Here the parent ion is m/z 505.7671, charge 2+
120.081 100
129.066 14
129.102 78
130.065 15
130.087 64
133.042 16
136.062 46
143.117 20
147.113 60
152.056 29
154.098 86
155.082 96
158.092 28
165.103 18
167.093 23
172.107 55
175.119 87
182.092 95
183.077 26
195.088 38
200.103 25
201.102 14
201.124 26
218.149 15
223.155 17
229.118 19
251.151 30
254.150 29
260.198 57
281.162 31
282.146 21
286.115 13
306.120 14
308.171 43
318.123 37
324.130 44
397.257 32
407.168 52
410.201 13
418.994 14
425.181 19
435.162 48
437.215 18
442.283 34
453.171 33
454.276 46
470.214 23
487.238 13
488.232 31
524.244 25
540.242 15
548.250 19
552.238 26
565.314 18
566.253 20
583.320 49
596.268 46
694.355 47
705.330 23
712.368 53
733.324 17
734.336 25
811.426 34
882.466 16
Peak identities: 129.102: y1-H2O | 130.087: y1-NH3 | 147.113: y1 | 172.107: a2 | 182.092: b2-H2O | 183.077: b2-NH3 | 200.103: b2 | 260.198: y2 | 281.162: b3-H2O | 282.146: b3-NH3 | 306.120: internal EGH-H2O | 308.171: internal GHL | 324.130: internal EGH | 397.257: y3 | 410.201: b4-H2O | 437.215: internal EGHL | 453.171: internal EEGH | 454.276: y4 | 565.314: y5-H2O | 583.320: y5 | 596.268: b6-H2O | 694.355: y6-H2O | 712.368: y6 | 733.324: b7-H2O | 811.426: y7 | 882.466: y8
Call: QAVEEGHLK, 0.99
Modified residues: none
Elemental formula: C43H71N13O15
Calculated monoisotopic mass: 1009.5193 Da
Cleavages seen: 8 of 8
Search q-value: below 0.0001
Neutral mass: 1009.520 Da
Order not shown by the fragments: none

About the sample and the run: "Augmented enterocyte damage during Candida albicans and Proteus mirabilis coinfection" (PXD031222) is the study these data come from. Species listed for the study: Candida albicans and Proteus mirabilis HI4320. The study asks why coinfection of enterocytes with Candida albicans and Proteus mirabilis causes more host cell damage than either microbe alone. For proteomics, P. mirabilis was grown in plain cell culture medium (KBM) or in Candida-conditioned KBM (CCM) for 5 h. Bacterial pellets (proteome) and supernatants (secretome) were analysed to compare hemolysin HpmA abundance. Sample details: strain: HI4320; medium: KBM cell culture medium; treatment: none (unconditioned medium); time: 5 h. Enzymatic digestion was performed using trypsin. Instrument for these spectra: Q Exactive HF.